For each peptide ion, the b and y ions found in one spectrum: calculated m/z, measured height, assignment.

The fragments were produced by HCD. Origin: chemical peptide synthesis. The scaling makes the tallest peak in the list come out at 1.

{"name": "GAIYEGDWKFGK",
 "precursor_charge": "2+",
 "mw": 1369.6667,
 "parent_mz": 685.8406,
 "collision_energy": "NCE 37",
 "m_z": [129.066, 147.113, 204.134, 242.150, 351.203, 405.213, 419.216, 479.298, 483.738, 565.269, 665.377, 780.404, 837.425, 966.468, 1129.531, 1242.615],
 "rel_int": [0.16, 0.19, 0.47, 0.91, 1.00, 0.05, 0.03, 0.62, 0.03, 0.05, 0.56, 0.08, 0.57, 0.37, 0.32, 0.02],
 "ion": ["b2+", "y1+", "y2+", "b3+", "y3+", "b4+", "y7++", "y4+", "y8++", "y9++", "y5+", "y6+", "y7+", "y8+", "y9+", "y10+"]}

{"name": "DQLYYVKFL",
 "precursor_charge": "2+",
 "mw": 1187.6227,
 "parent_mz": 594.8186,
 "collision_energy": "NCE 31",
 "m_z": [132.102, 244.093, 279.170, 357.177, 407.265, 506.334, 520.240, 669.397, 782.372, 832.460, 945.544, 1057.535],
 "rel_int": [0.05, 1.00, 0.11, 0.25, 0.34, 0.09, 0.04, 0.11, 0.02, 0.16, 0.07, 0.02],
 "ion": ["y1+", "b2+", "y2+", "b3+", "y3+", "y4+", "b4+", "y5+", "b6+", "y6+", "y7+", "b8+"]}

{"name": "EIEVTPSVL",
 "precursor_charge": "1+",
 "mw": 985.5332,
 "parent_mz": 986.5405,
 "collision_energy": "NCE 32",
 "m_z": [231.170, 243.134, 318.202, 372.177, 415.255, 471.245, 516.303, 572.293, 756.377],
 "rel_int": [0.14, 0.22, 0.04, 0.51, 1.00, 0.23, 0.24, 0.19, 0.02],
 "ion": ["y2+", "b2+", "y3+", "b3+", "y4+", "b4+", "y5+", "b5+", "b7+"]}

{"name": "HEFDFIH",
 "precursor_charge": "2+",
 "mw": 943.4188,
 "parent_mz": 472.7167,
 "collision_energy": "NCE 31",
 "m_z": [156.077, 267.109, 269.161, 414.177, 416.229, 529.204, 531.256, 676.273, 678.325, 789.357, 807.367],
 "rel_int": [1.00, 0.28, 0.09, 0.05, 0.03, 0.22, 0.02, 0.20, 0.06, 0.07, 0.05],
 "ion": ["y1+", "b2+", "y2+", "b3+", "y3+", "b4+", "y4+", "b5+", "y5+", "b6+", "y6+"]}

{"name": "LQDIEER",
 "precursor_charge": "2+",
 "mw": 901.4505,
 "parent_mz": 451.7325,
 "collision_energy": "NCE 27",
 "m_z": [175.119, 242.150, 273.648, 304.162, 357.177, 395.190, 433.204, 546.288, 661.315, 789.374],
 "rel_int": [0.06, 0.29, 0.01, 0.13, 0.08, 0.06, 0.12, 0.16, 1.00, 0.17],
 "ion": ["y1+", "b2+", "y4++", "y2+", "b3+", "y6++", "y3+", "y4+", "y5+", "y6+"]}

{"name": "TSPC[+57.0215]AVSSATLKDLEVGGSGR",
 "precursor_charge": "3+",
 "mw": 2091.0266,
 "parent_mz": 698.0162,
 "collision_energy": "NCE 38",
 "m_z": [175.119, 189.087, 232.140, 319.172, 376.194, 433.215, 509.270, 532.284, 616.336, 651.854, 661.326, 695.370, 738.886, 774.410, 788.420, 823.939, 889.437, 903.954, 952.481, 1017.532, 1130.616, 1231.664, 1302.701, 1389.733, 1476.765, 1575.834],
 "rel_int": [0.22, 0.18, 0.02, 0.04, 0.09, 0.55, 0.11, 0.65, 0.08, 0.04, 0.47, 0.07, 0.18, 0.77, 0.12, 0.09, 1.00, 0.13, 0.04, 0.59, 0.28, 0.24, 0.11, 0.12, 0.26, 0.06],
 "ion": ["y1+", "b2+", "y2+", "y3+", "y4+", "y5+", "y10++", "y6+", "y12++", "y13++", "y7+", "y14++", "y15++", "y8+", "y16++", "y17++", "y9+", "y18++", "y19++", "y10+", "y11+", "y12+", "y13+", "y14+", "y15+", "y16+"]}

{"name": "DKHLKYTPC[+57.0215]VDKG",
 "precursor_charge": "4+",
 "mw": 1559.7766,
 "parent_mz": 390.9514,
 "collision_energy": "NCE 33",
 "m_z": [191.098, 204.134, 244.129, 319.161, 328.515, 338.160, 381.188, 393.219, 418.230, 443.743, 453.224, 492.269, 494.272, 572.284, 578.260, 622.367, 675.313, 785.430, 886.478],
 "rel_int": [0.07, 1.00, 0.68, 1.00, 0.17, 0.18, 0.34, 0.23, 0.87, 0.94, 0.08, 0.24, 0.24, 0.08, 0.28, 0.06, 0.05, 0.05, 0.09],
 "ion": ["b3++", "y2+", "b2+", "y3+", "b8+++", "y6++", "b3+", "b6++", "y4+", "b7++", "b11+++", "b8++", "b4+", "b9++", "y5+", "b5+", "y6+", "b6+", "b7+"]}

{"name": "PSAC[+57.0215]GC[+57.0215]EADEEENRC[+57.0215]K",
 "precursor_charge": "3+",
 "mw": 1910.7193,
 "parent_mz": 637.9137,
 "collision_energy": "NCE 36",
 "m_z": [147.113, 185.092, 256.129, 289.147, 307.143, 353.669, 416.160, 418.190, 463.245, 473.181, 482.711, 540.225, 575.743, 577.287, 633.212, 640.265, 706.330, 720.280, 748.791, 762.255, 828.806, 833.292, 835.373, 864.325, 907.841, 948.319, 964.415, 1077.361, 1079.442, 1150.479, 1279.522, 1439.553, 1496.574],
 "rel_int": [0.06, 0.48, 0.24, 0.10, 0.22, 0.09, 0.24, 0.07, 0.20, 0.09, 0.24, 0.10, 0.17, 0.70, 0.23, 0.17, 0.67, 0.25, 0.58, 0.34, 0.68, 0.11, 0.83, 0.43, 0.75, 0.25, 0.91, 0.03, 1.00, 0.73, 0.39, 0.08, 0.19],
 "ion": ["y1+", "b2+", "b3+", "y4++", "y2+", "y5++", "b4+", "y6++", "y3+", "b5+", "y7++", "y8++", "y9++", "y4+", "b6+", "y10++", "y5+", "y11++", "y12++", "b7+", "y13++", "b8+", "y6+", "y14++", "y15++", "b9+", "y7+", "b10+", "y8+", "y9+", "y10+", "y11+", "y12+"]}

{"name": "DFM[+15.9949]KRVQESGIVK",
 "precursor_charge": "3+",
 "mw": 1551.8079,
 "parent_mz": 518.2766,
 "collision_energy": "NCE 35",
 "m_z": [147.113, 246.181, 263.103, 347.671, 410.138, 416.287, 461.234, 503.319, 508.298, 525.755, 569.271, 572.346, 597.782, 632.361, 645.864, 654.324, 694.334, 703.858, 760.420, 859.488, 921.461, 1050.504, 1194.557, 1307.641],
 "rel_int": [1.00, 0.37, 0.17, 0.04, 0.06, 0.05, 0.02, 0.10, 0.19, 0.08, 0.04, 0.46, 0.49, 0.10, 0.42, 0.25, 0.03, 0.06, 0.05, 0.05, 0.04, 0.02, 0.13, 0.04],
 "ion": ["y1+", "y2+", "b2+", "b5++", "b3+", "y4+", "b7++", "y5+", "y9++", "b8++", "b9++", "y10++", "b10++", "y6+", "y11++", "b11++", "b5+", "b12++", "y7+", "y8+", "b7+", "b8+", "b10+", "b11+"]}

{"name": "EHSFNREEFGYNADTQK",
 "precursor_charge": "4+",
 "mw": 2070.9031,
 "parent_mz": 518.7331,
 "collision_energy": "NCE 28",
 "m_z": [147.113, 267.109, 275.171, 338.667, 354.141, 376.219, 450.702, 491.246, 515.223, 562.283, 588.757, 617.268, 676.326, 698.799, 755.821, 1029.438, 1233.528],
 "rel_int": [0.06, 0.14, 0.04, 0.03, 0.02, 0.23, 0.01, 0.35, 0.26, 0.31, 0.16, 1.00, 0.23, 0.21, 0.15, 0.01, 0.04],
 "ion": ["y1+", "b2+", "y2+", "y6++", "b3+", "y3+", "b7++", "y4+", "b8++", "y5+", "b9++", "b10++", "y6+", "b11++", "b12++", "b8+", "b10+"]}

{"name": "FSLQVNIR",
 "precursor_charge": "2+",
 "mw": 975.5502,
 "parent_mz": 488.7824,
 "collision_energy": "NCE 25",
 "m_z": [175.119, 235.108, 288.203, 315.190, 348.192, 371.732, 402.246, 415.248, 476.250, 501.314, 575.319, 629.373, 742.457, 829.489],
 "rel_int": [0.10, 0.55, 0.06, 0.07, 0.04, 0.50, 0.39, 0.06, 0.10, 0.89, 0.03, 1.00, 0.75, 0.47],
 "ion": ["y1+", "b2+", "y2+", "y5++", "b3+", "y6++", "y3+", "y7++", "b4+", "y4+", "b5+", "y5+", "y6+", "y7+"]}